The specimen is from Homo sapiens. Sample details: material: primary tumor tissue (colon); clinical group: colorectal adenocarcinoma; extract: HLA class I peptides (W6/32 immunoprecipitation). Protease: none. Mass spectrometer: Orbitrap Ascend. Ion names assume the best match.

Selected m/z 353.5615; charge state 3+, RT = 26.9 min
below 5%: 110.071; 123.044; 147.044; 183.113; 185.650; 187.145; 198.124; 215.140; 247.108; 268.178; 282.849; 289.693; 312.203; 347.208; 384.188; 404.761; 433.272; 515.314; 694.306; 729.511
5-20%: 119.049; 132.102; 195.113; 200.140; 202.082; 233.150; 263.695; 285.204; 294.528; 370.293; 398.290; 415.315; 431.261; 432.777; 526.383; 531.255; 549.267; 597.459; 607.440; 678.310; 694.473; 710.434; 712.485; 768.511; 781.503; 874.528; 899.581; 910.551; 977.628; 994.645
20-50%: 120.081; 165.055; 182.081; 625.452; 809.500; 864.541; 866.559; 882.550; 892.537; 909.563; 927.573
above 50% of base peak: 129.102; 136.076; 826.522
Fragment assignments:
ion	m/z
y1 +L	132.102
y2 +T	233.150
b2 +RK	285.204
b3 +I	398.290
b4 +K	526.383
b4(2+)	263.695
b5 +V	625.452
b6 +S	712.485
b7 +N	826.522
b8 +T	927.573
y2-H2O	215.140
b2-NH3	268.178
b5-H2O	607.440
b6-H2O	694.473
b7-NH3	809.500
b7-H2O(2+)	404.761
b8-H2O	909.563
b8-NH3	910.551
a3	370.293
a5	597.459
a8	899.581
Putative IDs: {"RKIKVSNTL": "high"}
Modified residues: none | Elemental formula: C46H87N15O13 | Monoisotopic mass: 1057.6608 Da | Bonds covered: 7 of 8 | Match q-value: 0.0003 | Organism: Homo sapiens | Order taken from the database: R1-K2